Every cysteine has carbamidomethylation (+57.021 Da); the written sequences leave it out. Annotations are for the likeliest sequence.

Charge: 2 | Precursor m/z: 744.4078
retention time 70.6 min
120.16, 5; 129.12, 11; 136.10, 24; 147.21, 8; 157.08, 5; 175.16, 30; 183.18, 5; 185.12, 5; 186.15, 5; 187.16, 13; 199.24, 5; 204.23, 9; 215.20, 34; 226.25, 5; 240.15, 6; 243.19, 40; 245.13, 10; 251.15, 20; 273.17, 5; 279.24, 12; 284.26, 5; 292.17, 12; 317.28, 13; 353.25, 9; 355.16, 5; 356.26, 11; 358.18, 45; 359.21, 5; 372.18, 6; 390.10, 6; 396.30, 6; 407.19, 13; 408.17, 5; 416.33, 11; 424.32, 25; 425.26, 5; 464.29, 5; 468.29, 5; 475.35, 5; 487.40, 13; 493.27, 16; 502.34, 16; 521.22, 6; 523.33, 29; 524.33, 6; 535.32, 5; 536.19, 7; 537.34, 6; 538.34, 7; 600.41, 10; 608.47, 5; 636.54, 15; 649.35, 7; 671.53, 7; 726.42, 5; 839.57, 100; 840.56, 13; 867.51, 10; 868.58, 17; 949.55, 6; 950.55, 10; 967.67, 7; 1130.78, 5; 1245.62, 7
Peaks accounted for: 147.21 [y1], 204.23 [y2], 317.28 [y3], 416.33 [y4], 487.40 [y5], 600.41 [y6], 671.53 [y7], 839.57 [y9], 967.67 [y10], 1130.78 [y11], 1245.62 [y12], 243.19 [b2], 358.18 [b3], 521.22 [b4], 649.35 [b5], 129.12 [y1-H2O], 186.15 [y2-H2O], 187.16 [y2-NH3], 950.55 [y10-NH3], 215.20 [a2], 493.27 [a4], 136.10 [immonium Y], 359.21 [b3+i], 840.56 [y9+i]
Best match: IEDYQPAALAVLGK (confidence 0.99)
Elemental formula: C68H110N16O21 | Mass error: -1.4 ppm | Explained intensity: 53% | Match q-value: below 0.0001 | Measured neutral mass: 1486.801 Da | Residues the ladder does not order: I1-E2, P6-A7

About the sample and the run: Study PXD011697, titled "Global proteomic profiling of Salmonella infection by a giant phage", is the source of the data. Sample conditions: organism: Salmonella enterica serovar Typhimurium; material: cells; medium: M9CA medium with glucose. The proteins underwent trypsin digestion. Note that the instrument was Orbitrap Fusion Lumos. MS2 resolution: low (0.5 m/z tolerance).